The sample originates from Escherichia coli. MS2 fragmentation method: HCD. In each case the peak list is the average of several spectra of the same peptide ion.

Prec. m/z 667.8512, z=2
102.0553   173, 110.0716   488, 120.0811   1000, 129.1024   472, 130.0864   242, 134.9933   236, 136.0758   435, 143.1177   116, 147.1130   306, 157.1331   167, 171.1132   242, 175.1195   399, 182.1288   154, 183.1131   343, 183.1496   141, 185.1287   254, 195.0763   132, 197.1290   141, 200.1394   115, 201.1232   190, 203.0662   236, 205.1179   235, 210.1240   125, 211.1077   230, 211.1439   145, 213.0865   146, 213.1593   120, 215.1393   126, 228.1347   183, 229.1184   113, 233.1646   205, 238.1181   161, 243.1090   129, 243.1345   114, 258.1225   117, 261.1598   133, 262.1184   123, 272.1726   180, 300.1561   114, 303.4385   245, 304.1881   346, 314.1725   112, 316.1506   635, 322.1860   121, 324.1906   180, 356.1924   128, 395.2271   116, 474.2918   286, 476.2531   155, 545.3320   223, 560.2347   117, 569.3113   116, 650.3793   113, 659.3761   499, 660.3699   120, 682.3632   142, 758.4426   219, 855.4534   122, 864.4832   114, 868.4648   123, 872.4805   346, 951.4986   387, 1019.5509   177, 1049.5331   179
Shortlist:
#1 SDLFNVNAGIVK(cm), probability 0.99
Cleavages seen: 9 of 11 | Taxon: Escherichia coli | Order not fixed by the main ion series: S1-D2, G9-I10
Annotated peaks: 120.0811 is imm F, 316.1506 is b3, 659.3761 is y6, 304.1881 is y2, 872.4805 is y8, 474.2918 is y4, 203.0662 is b2, 205.1179 is y1, 545.3320 is y5, 758.4426 is y7, 1019.5509 is y9, 243.1090 is internal NAG, 356.1924 is internal NAGI, 855.4534 is y8-NH3, 660.3699 is y6 13C, 560.2347 is b5-NH3